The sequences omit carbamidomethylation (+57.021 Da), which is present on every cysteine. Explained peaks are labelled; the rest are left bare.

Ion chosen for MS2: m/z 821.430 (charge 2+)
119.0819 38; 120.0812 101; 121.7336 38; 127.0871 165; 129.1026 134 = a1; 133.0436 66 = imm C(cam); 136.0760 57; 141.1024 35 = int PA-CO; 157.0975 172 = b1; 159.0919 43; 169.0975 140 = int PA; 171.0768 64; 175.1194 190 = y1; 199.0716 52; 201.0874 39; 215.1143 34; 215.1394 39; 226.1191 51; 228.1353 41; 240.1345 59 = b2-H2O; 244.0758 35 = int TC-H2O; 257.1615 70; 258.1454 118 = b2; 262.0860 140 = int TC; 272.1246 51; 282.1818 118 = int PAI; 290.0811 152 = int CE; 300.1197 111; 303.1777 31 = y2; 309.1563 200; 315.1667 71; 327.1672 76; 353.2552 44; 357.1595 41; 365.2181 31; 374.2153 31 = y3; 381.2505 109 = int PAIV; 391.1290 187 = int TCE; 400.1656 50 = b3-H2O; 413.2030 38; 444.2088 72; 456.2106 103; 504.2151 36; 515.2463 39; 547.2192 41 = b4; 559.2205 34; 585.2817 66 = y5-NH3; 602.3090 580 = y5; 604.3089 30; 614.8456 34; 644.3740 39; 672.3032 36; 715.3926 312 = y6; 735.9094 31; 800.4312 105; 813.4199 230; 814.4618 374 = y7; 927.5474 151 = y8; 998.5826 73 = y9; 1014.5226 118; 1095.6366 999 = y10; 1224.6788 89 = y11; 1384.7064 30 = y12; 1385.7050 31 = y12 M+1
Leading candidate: [+43.0058]-LTCEPAIVLPMAQR
How sure: 0.90
Theoretical neutral mass: 1640.8378 Da
Bond coverage: 12 of 13
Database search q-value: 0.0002
Protein match: Urease subunit alpha (ureC, A0A0S4KV95)
Species: Candidatus Nitrospira
Observed mass: 1640.845 Da
Order not fixed by the main ion series: P10-M11

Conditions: Material from Candidatus Nitrospira inopinata was analysed. Enzyme used for proteolysis: trypsin. The measurements used Q Exactive HF as the mass spectrometer and HCD for fragmentation.